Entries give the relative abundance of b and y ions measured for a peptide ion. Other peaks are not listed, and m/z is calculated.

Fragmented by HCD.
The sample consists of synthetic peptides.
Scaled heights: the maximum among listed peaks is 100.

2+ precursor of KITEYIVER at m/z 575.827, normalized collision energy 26
175.119 6 y1+
242.186 11 b2+
304.162 2 y2+
343.234 2 b3+
403.230 4 y3+
472.277 3 b4+
511.779 1 y8++
516.314 7 y4+
635.340 2 b5+
679.377 15 y5+
748.424 2 b6+
808.420 13 y6+
847.492 1 b7+
909.468 100 y7+
976.535 2 b8+
1022.552 37 y8+

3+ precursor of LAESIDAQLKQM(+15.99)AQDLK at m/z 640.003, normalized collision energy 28
147.113 9 y1+
185.128 64 b2+
260.197 29 y2+
314.171 10 b3+
375.224 7 y3+
401.203 5 b4+
489.258 5 y8++
503.282 3 y4+
514.287 1 b5+
545.800 6 y9++
574.320 5 y5+
609.829 5 y10++
629.314 2 b6+
645.348 27 y11++
700.351 1 b7+
702.861 46 y12++
721.355 5 y6+
759.403 24 y13++
802.919 61 y14++
828.410 1 b8+
829.906 1 b15++
849.413 9 y7+
867.441 100 y15++
886.448 1 b16++
902.959 60 y16++
941.494 1 b9+
977.508 9 y8+
1090.593 6 y9+
1218.651 2 y10+
1289.688 1 y11+
1404.715 1 y12+

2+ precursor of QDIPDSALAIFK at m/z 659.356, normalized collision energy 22
147.113 1 y1+
244.093 23 b2+
294.181 7 y2+
357.177 45 b3+
407.265 2 y3+
478.302 3 y4+
481.271 75 y9++
537.813 7 y10++
569.257 1 b5+
591.386 3 y5+
662.424 2 y6+
749.456 4 y7+
840.410 1 b8+
864.483 5 y8+
911.447 1 b9+
961.535 100 y9+
1024.531 2 b10+
1074.619 9 y10+
1171.599 1 b11+
1189.646 2 y11+

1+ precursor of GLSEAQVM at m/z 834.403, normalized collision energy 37
150.058 100 y1+
171.113 92 b2+
249.127 40 y2+
258.145 84 b3+
377.185 8 y3+
387.187 30 b4+
458.225 40 b5+
586.283 7 b6+
685.352 3 b7+

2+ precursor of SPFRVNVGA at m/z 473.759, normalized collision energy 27
147.076 69 y2+
185.092 14 b2+
246.145 17 y3+
308.182 3 y6++
332.160 1 b3+
351.190 60 b6++
360.188 2 y4+
400.724 34 b7++
429.235 27 b8++
430.243 41 y8++
459.256 1 y5+
488.262 9 b4+
587.330 12 b5+
615.357 14 y6+
701.373 100 b6+
762.426 40 y7+
800.441 69 b7+
857.463 20 b8+
859.478 6 y8+

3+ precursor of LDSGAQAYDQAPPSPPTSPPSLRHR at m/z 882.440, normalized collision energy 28
175.119 14 y1+
229.118 16 b2+
312.178 3 y2+
316.150 3 b3+
373.172 3 b4+
431.754 22 y7++
444.209 8 b5+
475.270 5 y8++
572.267 7 b6+
574.320 15 y10++
622.847 40 y11++
643.305 8 b7+
666.363 10 y12++
714.889 34 y13++
763.415 100 y14++
798.934 16 y15++
806.368 5 b8+
862.963 20 y16++
920.477 26 y17++
1002.008 38 y18++
1037.527 29 y19++
1101.556 12 y20++
1209.101 9 y23++

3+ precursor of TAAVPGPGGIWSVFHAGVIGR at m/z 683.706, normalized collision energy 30
173.092 16 b2+
175.119 1 y1+
232.140 1 y2+
244.129 53 b3+
343.198 11 b4+
345.224 2 y3+
355.209 1 y7++
428.743 1 y8++
440.250 1 b5+
501.314 3 y5+
521.793 1 y10++
572.352 3 y6+
614.833 2 y11++
699.886 1 y13++
709.410 4 y7+
728.396 1 y14++
776.923 13 y15++
805.434 11 y16++
853.960 100 y17++
856.479 5 y8+
903.494 2 y18++
955.547 2 y9+
1042.579 4 y10+
1228.659 5 y11+
1455.786 1 y14+